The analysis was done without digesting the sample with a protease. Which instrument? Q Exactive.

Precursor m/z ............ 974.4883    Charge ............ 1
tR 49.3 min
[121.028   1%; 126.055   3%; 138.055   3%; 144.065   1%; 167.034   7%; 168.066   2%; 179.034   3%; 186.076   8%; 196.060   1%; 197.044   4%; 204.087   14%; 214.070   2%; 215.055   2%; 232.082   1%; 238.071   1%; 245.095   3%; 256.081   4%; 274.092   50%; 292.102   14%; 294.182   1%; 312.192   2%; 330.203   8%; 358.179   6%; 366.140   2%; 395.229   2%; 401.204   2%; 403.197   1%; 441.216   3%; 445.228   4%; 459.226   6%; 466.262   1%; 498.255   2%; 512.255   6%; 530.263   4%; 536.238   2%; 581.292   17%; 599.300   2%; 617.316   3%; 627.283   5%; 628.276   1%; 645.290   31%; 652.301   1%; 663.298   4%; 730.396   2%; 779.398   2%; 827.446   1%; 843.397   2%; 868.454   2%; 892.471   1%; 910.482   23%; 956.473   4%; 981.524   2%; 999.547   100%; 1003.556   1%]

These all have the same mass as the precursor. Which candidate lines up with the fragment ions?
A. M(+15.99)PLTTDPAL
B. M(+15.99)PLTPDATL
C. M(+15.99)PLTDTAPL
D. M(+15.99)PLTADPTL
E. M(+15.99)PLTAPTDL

D = M(+15.99)PLTADPTL.

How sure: 99%
Interpreted peaks: 330.203 y3, 445.228 y4, 617.316 y6, 730.396 y7, 827.446 y8, 245.095 b2, 358.179 b3, 459.226 b4, 530.263 b5, 645.290 b6, 843.397 b8, 312.192 y3-H2O, 498.255 y5-H2O, 599.300 y6-H2O, 294.182 b3-CH4SO, 395.229 b4-CH4SO, 441.216 b4-H2O, 466.262 b5-CH4SO, 512.255 b5-H2O, 581.292 b6-CH4SO, 627.283 b6-H2O, 910.482 precursor-CH4SO, 956.473 precursor-H2O, 401.204 int LTAD